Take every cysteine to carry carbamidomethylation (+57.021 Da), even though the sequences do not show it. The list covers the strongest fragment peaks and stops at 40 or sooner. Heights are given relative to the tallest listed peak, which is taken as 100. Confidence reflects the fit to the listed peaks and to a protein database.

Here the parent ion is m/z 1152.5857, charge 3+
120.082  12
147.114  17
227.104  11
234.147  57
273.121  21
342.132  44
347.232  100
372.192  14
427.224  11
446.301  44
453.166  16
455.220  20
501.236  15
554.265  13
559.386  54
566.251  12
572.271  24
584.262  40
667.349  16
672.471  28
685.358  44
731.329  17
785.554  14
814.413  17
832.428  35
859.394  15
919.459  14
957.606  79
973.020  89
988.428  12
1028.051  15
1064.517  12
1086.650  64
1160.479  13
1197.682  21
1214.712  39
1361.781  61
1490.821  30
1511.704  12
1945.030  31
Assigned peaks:
m/z 147.114: y1
m/z 234.147: y2
m/z 347.232: y3
m/z 446.301: y4
m/z 559.386: y5
m/z 672.471: y6
m/z 785.554: y7
m/z 957.606: y9
m/z 1086.650: y10
m/z 1214.712: y11
m/z 1361.781: y12
m/z 1490.821: y13
m/z 1945.030: y17
m/z 973.020: y17++
m/z 273.121: b3
m/z 372.192: b4
m/z 501.236: b5
m/z 572.271: b6
m/z 685.358: b7
m/z 832.428: b8
m/z 919.459: b9
m/z 1511.704: b14
m/z 1197.682: y11-NH3
m/z 1028.051: y18-H2O++
m/z 554.265: b6-H2O
m/z 667.349: b7-H2O
m/z 814.413: b8-H2O
m/z 1064.517: b10-H2O
m/z 227.104: PE internal
m/z 342.132: PED internal
m/z 455.220: PEDL internal
m/z 584.262: PEDLE internal
m/z 731.329: PEDLEF internal
m/z 120.082: immonium F
Likeliest peptide: GSQVEALFSYEATQPEDLEFQEGDIILVLSK 99%
Monoisotopic mass: 3454.7032 Da
Neutral mass: 3454.735 Da

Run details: The sample analysed here came from Homo sapiens. The proteins were cleaved with trypsin. These are HCD spectra.